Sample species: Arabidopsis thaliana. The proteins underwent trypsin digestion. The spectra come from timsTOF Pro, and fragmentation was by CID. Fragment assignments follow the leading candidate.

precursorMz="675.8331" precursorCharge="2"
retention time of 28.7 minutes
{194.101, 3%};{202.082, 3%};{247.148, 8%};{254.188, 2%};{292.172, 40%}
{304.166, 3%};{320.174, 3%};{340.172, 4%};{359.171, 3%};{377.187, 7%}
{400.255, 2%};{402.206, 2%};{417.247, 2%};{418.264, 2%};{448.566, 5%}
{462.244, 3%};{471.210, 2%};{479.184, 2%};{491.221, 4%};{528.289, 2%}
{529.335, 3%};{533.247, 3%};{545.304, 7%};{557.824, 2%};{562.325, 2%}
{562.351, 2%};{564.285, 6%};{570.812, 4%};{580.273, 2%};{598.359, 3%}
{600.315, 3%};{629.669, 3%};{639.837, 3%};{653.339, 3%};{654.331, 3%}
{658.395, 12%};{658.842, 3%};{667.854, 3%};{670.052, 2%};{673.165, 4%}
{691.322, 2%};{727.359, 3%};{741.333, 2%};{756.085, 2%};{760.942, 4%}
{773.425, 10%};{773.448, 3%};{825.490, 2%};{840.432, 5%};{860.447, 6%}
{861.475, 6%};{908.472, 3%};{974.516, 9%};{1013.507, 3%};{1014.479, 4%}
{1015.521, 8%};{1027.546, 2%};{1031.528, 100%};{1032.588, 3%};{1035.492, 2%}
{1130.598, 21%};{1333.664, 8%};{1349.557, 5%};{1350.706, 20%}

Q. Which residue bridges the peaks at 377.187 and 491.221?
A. Delta = 114.034; match: asparagine (N) (residue mass 114.043).

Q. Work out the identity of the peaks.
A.
y2 304.166
y3 417.247
y4 545.304
y5 658.395
y6 773.425
y7 860.447
y8 974.516
y9 1031.528
y10 1130.598
b3 377.187
b4 491.221
y4-NH3 528.289
y9-H2O 1013.507
y9-NH3 1014.479
b3-H2O 359.171
a2 292.172

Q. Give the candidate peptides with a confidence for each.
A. (cam)-YVGNSDLQLER
Chance of being right: 0.90

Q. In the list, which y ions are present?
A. y2, y3, y4, y5, y6, y7, y8, y9 and y10.

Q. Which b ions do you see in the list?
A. b3 and b4.